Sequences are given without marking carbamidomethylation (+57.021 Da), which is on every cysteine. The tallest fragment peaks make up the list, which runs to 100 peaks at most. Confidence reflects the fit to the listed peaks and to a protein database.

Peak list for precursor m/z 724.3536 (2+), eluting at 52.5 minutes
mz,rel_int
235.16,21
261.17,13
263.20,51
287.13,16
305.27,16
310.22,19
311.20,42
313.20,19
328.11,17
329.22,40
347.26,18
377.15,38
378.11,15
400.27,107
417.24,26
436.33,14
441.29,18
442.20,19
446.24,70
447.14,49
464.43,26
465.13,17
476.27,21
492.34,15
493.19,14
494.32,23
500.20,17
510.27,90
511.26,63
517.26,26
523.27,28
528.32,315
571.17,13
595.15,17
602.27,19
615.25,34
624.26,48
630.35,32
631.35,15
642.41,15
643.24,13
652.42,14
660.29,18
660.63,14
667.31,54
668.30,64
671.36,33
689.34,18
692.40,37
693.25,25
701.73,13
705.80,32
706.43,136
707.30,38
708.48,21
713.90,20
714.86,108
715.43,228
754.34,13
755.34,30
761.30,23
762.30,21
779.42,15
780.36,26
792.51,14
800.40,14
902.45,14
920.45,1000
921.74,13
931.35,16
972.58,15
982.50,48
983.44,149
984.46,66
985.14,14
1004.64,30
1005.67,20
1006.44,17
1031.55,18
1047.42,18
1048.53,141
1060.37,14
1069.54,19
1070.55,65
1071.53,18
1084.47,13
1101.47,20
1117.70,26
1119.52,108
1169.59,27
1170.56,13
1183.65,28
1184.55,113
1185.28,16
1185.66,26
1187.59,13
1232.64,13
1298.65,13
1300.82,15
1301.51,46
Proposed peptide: LSQAQPDTMESLK
Confidence in the match: 0.99
Lower-ranked matches: none close
PTMs: none | Elemental formula: C60H102N16O23S | Theoretical neutral mass: 1446.7024 Da | Share of listed intensity explained: 45% | Bond coverage: 5 of 12 | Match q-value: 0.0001 | Taxon: Prymnesium parvum | Measured neutral mass: 1446.693 Da | Residues the ladder does not order: L1-Q3, P6-M9, E10-L12
Labelled peaks: b3-18 at 311.20, b4 at 400.27, y4 at 476.27, b5-18 at 510.27, b5 at 528.32, p-18^2 at 715.43, y8 at 920.45, y9 at 1048.53, y10 at 1119.52, b12 at 1301.51

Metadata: The sample was sourced from Prymnesium parvum. Conditions of this sample: strain: 12B1; material: lyophilized cell pellet; extract: tryptic peptides (urea/SDS lysate). Digestion: trypsin. How were the spectra acquired? On Orbitrap Fusion, using CID. Expect fragment mass errors of up to 0.5 m/z.